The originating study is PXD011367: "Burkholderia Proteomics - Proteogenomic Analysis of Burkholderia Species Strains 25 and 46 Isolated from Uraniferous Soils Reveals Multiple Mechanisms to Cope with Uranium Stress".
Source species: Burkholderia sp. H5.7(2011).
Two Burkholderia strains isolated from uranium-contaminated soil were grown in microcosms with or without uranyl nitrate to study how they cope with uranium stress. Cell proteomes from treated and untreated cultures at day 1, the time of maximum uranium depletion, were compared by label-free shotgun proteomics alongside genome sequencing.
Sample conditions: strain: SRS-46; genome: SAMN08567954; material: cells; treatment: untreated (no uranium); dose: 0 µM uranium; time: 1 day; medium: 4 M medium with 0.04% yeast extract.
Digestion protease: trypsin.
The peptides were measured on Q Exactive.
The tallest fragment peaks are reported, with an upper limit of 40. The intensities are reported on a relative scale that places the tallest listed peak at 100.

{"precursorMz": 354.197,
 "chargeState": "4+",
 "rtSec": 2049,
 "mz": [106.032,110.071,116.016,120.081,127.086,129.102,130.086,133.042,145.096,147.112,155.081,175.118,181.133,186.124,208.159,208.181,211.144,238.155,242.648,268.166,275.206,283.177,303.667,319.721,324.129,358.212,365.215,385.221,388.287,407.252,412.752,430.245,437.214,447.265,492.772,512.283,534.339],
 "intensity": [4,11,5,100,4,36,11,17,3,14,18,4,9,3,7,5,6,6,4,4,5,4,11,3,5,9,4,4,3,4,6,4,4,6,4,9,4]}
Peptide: KGPFC(cam)DAHLLKK
Reliability: firm, 99%
Mods: carbamidomethylation on C5 | Molecular formula: C64H104N18O16S | Bond coverage: 8 of 11 | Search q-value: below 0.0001 | Protein match: Small ribosomal subunit protein uS19 (rpsS, A0A081V0Y2) | Position in protein: 7-18 | Neutral mass: 1412.759 Da
Peak assignments:
  110.071 imm(H)
  120.081 imm(F)
  127.086 internal-GP-CO
  129.102 y1-H2O+
  130.086 y1-NH3+
  133.042 imm(C(cam))
  147.112 y1+
  155.081 internal-GP
  186.124 b2+
  275.206 y2+
  283.177 b3+
  319.721 y5++
  324.129 internal-DAH
  388.287 y3+
  412.752 y7++
  430.245 b4+
  437.214 internal-DAHL
  492.772 y8++